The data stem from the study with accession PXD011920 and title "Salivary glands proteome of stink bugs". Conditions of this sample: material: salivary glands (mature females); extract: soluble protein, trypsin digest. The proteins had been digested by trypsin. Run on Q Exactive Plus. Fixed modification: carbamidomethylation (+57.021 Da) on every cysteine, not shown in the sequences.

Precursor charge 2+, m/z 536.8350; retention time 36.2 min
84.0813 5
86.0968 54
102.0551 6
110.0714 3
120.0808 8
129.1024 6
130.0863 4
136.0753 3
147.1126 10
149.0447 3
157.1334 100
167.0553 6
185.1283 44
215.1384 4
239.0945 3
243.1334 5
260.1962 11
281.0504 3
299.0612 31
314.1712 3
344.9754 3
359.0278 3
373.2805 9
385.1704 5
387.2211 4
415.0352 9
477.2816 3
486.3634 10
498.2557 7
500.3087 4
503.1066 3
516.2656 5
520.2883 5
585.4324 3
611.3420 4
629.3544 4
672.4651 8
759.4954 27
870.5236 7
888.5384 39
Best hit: ALESSVLILK (firm)
Mods: none | Theoretical neutral mass: 1071.6540 Da | Precursor error: +1.4 ppm | Share of listed intensity explained: 76% | Precursor neutral mass: 1071.655 Da | Residues whose order the peaks leave open: A1-L2
Peak assignments: y1 = 147.1126, y2 = 260.1962, y3 = 373.2805, y4 = 486.3634, y5 = 585.4324, y6 = 672.4651, y7 = 759.4954, y8 = 888.5384, b2 = 185.1283, b3 = 314.1712, y1-H2O = 129.1024, y1-NH3 = 130.0863, y8-H2O = 870.5236, a2 = 157.1334, LE-CO internal = 215.1384, LE internal = 243.1334, SSVL internal = 387.2211, K-NH3 immonium = 84.0813, L/I immonium = 86.0968, E immonium = 102.0551